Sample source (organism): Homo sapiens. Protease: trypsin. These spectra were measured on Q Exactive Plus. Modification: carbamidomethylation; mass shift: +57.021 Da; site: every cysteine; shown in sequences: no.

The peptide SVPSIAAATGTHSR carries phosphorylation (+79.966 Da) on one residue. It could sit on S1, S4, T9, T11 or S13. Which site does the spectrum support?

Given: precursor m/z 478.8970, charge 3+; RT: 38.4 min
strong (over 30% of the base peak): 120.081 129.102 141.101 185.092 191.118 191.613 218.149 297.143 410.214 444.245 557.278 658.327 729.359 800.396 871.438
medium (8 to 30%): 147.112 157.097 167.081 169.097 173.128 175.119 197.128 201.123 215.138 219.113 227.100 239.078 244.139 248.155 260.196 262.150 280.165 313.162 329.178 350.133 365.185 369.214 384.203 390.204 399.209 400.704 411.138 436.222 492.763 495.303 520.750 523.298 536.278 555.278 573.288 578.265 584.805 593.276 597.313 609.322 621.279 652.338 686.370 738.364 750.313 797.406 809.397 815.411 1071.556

y11^2 at 536.278, y12^2 at 584.805 and y11 at 1071.556 can be matched with the modification on S1, but not with it on S4. Fits S1, not T9: y7 at 729.359, y8 at 800.396 and y9 at 871.438. Compatible with y7 at 729.359, y8 at 800.396 and y9 at 871.438: S1. Not compatible: T11. The modification is on S1: S[+79.9663]VPSIAAATGTHSR.

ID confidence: firm
Fragment ions:
169.097 b2-H3PO4
175.119 y1
239.078 a2
244.139 y2-H2O
262.150 y2
365.185 y7^2
369.214 internal-PSIA
390.204 y12^3
399.209 y3
400.704 y8^2
436.222 y9^2
492.763 y10^2
536.278 y11^2
557.278 y5
578.265 b12-H2O^2
584.805 y12^2
658.327 y6
729.359 y7
800.396 y8
871.438 y9
1071.556 y11